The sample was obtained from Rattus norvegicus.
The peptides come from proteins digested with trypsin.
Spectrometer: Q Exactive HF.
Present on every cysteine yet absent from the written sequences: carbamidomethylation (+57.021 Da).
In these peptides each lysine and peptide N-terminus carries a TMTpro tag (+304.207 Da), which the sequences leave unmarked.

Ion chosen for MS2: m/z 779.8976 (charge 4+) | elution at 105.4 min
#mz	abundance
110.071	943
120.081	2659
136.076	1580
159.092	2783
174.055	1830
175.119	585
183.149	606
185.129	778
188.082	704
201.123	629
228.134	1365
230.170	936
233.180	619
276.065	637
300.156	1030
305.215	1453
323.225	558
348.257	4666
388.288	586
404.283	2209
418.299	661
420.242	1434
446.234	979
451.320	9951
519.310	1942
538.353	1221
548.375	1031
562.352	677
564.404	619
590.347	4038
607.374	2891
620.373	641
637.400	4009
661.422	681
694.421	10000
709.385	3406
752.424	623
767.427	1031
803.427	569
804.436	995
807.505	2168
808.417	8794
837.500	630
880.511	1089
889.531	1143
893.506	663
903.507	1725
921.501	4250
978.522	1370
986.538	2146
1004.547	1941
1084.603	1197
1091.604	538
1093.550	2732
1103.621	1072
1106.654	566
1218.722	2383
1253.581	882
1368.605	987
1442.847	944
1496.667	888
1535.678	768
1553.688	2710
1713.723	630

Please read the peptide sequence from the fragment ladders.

The 4+ precursor at m/z 779.8976 corresponds to a neutral mass of 3115.561 Da.

y series, C-terminal end first, starting from the mass of water plus a proton (19.018):
y1 451.320: +432.302 = K(+304.21)
y2 637.400: +186.080 = W
y3 694.421: +57.021 = G
y4 807.505: +113.084 = L/I
y? 1106.654: +299.149 = tentatively L/I + W, order unknown
MH+ minus the last y ion: 2009.91 = a gap, not read here

Reading from the N-terminal end, the b series starts at a proton (1.007):
b1 420.242: +419.235 = D with the terminal +304.21
b2 519.310: +99.068 = V
b3 590.347: +71.037 = A
b? 808.417: +218.070 = tentatively A + M(+15.99), or M + S, order unknown
b? 921.501: +113.084 = L/I
b? 978.522: +57.021 = G
b? 1093.550: +115.028 = D
b? 1253.581: +160.031 = C(+57.02)
b? 1368.605: +115.024 = D
b? 1496.667: +128.062 = Q
b? 1553.688: +57.021 = G
b? 1713.723: +160.035 = C(+57.02)

Across the two ladders, b 1713.723 to the complement of y 1106.654: 297.20 = a gap, not read here

Putting the steps together: DVA{218.070}LGDCDQGC{297.20}{299.149}LGWK. This is not a full sequence. L stands for leucine or isoleucine, which have the same mass.

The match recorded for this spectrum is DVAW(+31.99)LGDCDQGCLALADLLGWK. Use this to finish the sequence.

W(+31.99) weighs 218.069, for the gap of 218.070.
LAL weighs 297.205, for the gap of 297.20.
ADL weighs 299.148, for the gap of 299.149.
The whole peptide comes to 3115.560 Da, against 3115.561 measured.

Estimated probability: 90%
Labelled peaks:
y3: 694.421
y1: 451.320
b4: 808.417
b5: 921.501
b3: 590.347
y2: 637.400
W immonium: 159.092
b7: 1093.550
b11: 1553.688
y4: 807.505
b2: 519.310
cleaved tag: 305.215
b1: 420.242
b6: 978.522
internal-LAD: 300.156
b9: 1368.605
b10: 1496.667
b8: 1253.581
internal-LA: 185.129
b11-H2O: 1535.678
a3: 562.352
a5: 893.506
y2-NH3: 620.373
internal-DC: 276.065
b12: 1713.723
y7: 1106.654